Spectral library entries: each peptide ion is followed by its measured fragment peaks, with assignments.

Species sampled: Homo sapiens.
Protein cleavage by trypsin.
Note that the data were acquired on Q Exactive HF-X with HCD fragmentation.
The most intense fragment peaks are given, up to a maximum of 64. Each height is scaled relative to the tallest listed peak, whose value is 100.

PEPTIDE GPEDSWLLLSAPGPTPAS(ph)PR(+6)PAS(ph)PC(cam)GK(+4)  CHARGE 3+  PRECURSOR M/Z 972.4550
227.102 9 int. PE
284.124 10 b3
335.172 15
342.131 17 int. PED
353.183 10 int. PGPT
387.203 7 int. SWL
399.151 28 b4
465.244 36 y4
481.266 7 y9-H3PO4^2+
486.186 8 b5
512.235 8
590.294 12
599.821 7
644.270 10
648.816 14 y12-H3PO4^2+
654.252 7 b6-H2O
702.357 14 y7-H3PO4
757.360 12
767.334 15 b7-H2O
775.912 65
784.916 17
785.377 12
785.909 7
786.354 7
800.330 21 y7
811.429 13
815.892 8
816.397 12
820.439 7
824.409 13
824.901 100 y16-H3PO4^2+
833.903 7
854.949 10
860.423 18 y17-H3PO4^2+
873.384 7
873.888 48 y16^2+
874.905 12
880.418 10 b8-H2O
898.430 16 b8
903.938 21 y18-H3PO4^2+
909.409 11 y17^2+
911.490 13
925.414 10
947.460 11
952.929 10 y18^2+
960.482 17 y19-H3PO4^2+
961.518 33 y9-H3PO4
968.525 10
1011.513 9 b9
1017.018 13 y20-H3PO4^2+
1024.553 7
1038.489 8
1059.513 23 y9
1060.499 10
1073.553 7 y21-H3PO4^2+
1184.561 8
1198.639 12
1296.630 17 y12-H3PO4
1297.612 8
1394.579 12 y12
1550.812 8
1551.734 8 y15-H3PO4
1648.788 10 y16-H3PO4
1746.749 7 y16
Reliability: near certain, 99%

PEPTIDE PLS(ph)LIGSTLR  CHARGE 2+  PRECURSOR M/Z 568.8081
211.122 1
211.144 27 b2
268.202 6
271.178 3 y2-NH3
280.131 2
280.166 39 b3-H3PO4
288.204 3 y2
296.197 7
300.347 3
323.697 2 y6^2+
350.149 3 a3
359.195 1 int. IGST
365.255 23
372.227 1 y3-NH3
378.143 15 b3
389.254 6 y3
393.250 41 b4-H3PO4
393.837 1
394.177 1 int. LS(ph)L
414.749 8 y8-H3PO4^2+
463.231 2 a4
471.293 10 y9-H3PO4^2+
476.283 10 y4
477.279 5
478.340 5
491.225 1 b4
492.740 1
506.336 10 b5-H3PO4
510.815 2
515.293 2 y5-H2O
516.285 2
519.819 48 p-H3PO4^2+
528.825 1
533.305 96 y5
533.400 2
563.357 3 b6-H3PO4
576.316 4
628.379 2 y6-H2O
629.365 2 y6-NH3
646.264 2
646.389 70 y6
650.390 1 b7-H3PO4
656.369 2
742.454 2 y7-NH3
759.474 30 y7
761.468 2
769.460 2
810.489 3
828.495 100 y8-H3PO4
829.672 2
838.486 2
846.507 8
856.491 24
908.471 2
923.566 1
926.471 18 y8
941.580 57 y9-H3PO4
951.564 3
959.591 2
969.578 5
Reliability: near certain, 99%

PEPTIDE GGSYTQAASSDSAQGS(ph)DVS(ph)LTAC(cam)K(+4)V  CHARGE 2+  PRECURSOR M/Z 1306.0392
204.087 93
250.206 49 y2
274.094 33
284.124 43
293.159 33
366.140 59
410.238 62 y3
481.275 71 y4
576.241 45 b6-H2O
582.326 100 y5
599.271 55
647.275 62 b7-H2O
665.287 48 b7
695.410 31 y6
701.295 28
718.314 63 b8-H2O
732.423 68
736.328 47 b8
737.323 34
764.432 57 y7-H3PO4
765.406 30
805.356 31 b9-H2O
827.381 32
862.400 50 y7
863.492 39 y8-H3PO4
965.422 27
1094.519 27
1104.573 88
1105.562 34
1134.529 30
1143.543 67
1183.507 27 b13
1193.026 27
1199.581 62
1200.561 28
1202.537 67 y11-H3PO4
1208.591 65
1215.589 32
1239.582 31
1248.066 32
1248.585 82
1257.077 94
1258.562 63
1294.554 27
1297.578 34
1312.574 29
1313.579 34
1390.681 37
1401.645 28 y13-H3PO4
1433.764 46
1434.749 38
1488.665 44 y14-H3PO4
1513.730 38
1531.740 58
1586.690 33
1592.742 44
1600.766 30
1679.788 76
1690.739 40 y16-H3PO4
1750.809 52
1777.776 73 y17-H3PO4
1821.854 37
1848.834 49 y18-H3PO4
1919.839 28 y19-H3PO4
Reliability: near certain, 99%